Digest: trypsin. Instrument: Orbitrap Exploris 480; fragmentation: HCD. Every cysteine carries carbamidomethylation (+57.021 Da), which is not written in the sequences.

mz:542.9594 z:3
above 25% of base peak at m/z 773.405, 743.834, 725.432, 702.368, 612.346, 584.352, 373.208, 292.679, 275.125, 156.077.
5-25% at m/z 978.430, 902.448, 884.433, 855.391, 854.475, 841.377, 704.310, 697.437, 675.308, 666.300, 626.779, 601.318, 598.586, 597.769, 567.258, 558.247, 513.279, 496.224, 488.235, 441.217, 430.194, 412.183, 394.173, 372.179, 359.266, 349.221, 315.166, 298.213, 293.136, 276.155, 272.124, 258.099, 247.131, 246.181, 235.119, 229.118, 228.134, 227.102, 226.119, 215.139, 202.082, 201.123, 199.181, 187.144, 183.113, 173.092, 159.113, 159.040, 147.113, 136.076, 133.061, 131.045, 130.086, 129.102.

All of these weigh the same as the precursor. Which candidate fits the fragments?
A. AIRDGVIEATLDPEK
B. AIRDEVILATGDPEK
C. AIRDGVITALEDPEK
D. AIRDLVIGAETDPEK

AIRDGVIEATLDPEK, candidate A.

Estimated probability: 99%
Fragment assignments: 612.35: b6, 373.21: y3, 725.43: b7, 584.35: a6, 773.41: y7, 702.37: y6, 147.11: y1, 272.12: internal DGV, 488.24: y4, 129.10: y1-H2O, 854.48: b8, 902.45: y8, 697.44: a7, 601.32: y5, 130.09: y1-NH3, 513.28: b5, 884.43: y8-H2O, 276.16: y2